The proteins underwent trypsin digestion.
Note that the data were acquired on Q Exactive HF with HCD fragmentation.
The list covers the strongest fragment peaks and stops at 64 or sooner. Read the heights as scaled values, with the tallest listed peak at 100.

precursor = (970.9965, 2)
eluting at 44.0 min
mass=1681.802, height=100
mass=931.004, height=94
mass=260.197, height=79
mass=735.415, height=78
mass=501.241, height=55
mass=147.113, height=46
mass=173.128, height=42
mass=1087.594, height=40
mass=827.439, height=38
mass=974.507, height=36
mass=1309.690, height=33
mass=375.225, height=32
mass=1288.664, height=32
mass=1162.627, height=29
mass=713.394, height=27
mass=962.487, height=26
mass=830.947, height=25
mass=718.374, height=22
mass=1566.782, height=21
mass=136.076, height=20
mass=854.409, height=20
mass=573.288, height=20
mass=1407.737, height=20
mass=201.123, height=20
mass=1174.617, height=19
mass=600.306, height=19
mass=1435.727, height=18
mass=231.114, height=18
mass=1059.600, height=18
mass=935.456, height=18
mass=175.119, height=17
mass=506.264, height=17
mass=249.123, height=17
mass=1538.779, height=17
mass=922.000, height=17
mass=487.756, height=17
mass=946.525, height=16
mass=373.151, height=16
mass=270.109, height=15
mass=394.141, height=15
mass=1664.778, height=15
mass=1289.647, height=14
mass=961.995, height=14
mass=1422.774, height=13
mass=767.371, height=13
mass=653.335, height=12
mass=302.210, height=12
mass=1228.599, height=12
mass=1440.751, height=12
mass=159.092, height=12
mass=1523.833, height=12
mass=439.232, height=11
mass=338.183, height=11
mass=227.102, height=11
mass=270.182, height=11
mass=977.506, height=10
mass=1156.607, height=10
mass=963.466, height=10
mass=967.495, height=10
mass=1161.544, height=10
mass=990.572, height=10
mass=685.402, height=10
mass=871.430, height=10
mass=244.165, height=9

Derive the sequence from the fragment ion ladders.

The precursor is at m/z 970.9965, its charge is 2+, and its neutral mass is 1939.978 Da.

We read the y series from the C-terminus, starting from water plus a proton (19.018):
y1 147.113: +128.095 = K
y2 260.197: +113.084 = L/I
y3 375.225: +115.028 = D
y4 506.264: +131.039 = M
y5 653.335: +147.071 = F
y6 767.371: +114.036 = N
y7 854.409: +87.038 = S
y8 967.495: +113.086 = L/I
y10 1228.599: +261.104 = a mass that would fit F + N
y12 1440.751: +212.152 = a mass that would fit L/I + V
Going from the last y ion to the whole peptide (MH+): 500.23 = an unread stretch

Beginning at a proton (1.007), read the b ions from the N-terminus:
b? 501.241: +500.234 = an unread stretch
b? 600.306: +99.065 = V
b? 713.394: +113.088 = L/I
b? 827.439: +114.045 = N
b? 974.507: +147.068 = F
b? 1087.594: +113.087 = L/I
b? 1174.617: +87.023 = S
b? 1288.664: +114.047 = N
b? 1435.727: +147.063 = F
b? 1566.782: +131.055 = M
b? 1681.802: +115.020 = D
MH+ - H2O - last b ion: 241.17 = a mass that would fit K + L/I

These steps get as far as [500.234]VLNFLSNFMDLK, leaving the gaps open. Leu and Ile weigh the same, so both are written L.

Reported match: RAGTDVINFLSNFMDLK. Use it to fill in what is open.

The gap of 500.234 is RAGTD, calculated 500.234.
The whole peptide comes to 1939.983 Da, against 1939.978 measured.

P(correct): 99%
Explained peaks:
- 147.113: y1
- 173.128: internal-LS-CO
- 201.123: internal-LS
- 260.197: y2
- 375.225: y3
- 394.141: internal-FMD
- 487.756: b9²⁺
- 501.241: b5
- 506.264: y4
- 600.306: b6
- 653.335: y5
- 685.402: a7
- 713.394: b7
- 718.374: b13²⁺
- 767.371: y6
- 827.439: b8
- 854.409: y7
- 961.995: p-H2O²⁺
- 962.487: p-NH3²⁺
- 967.495: y8
- 974.507: b9
- 1059.600: a10
- 1087.594: b10
- 1156.607: b11-H2O
- 1174.617: b11
- 1228.599: y10
- 1288.664: b12
- 1407.737: a13
- 1435.727: b13
- 1440.751: y12
- 1538.779: y13-NH3
- 1566.782: b14
- 1664.778: b15-NH3
- 1681.802: b15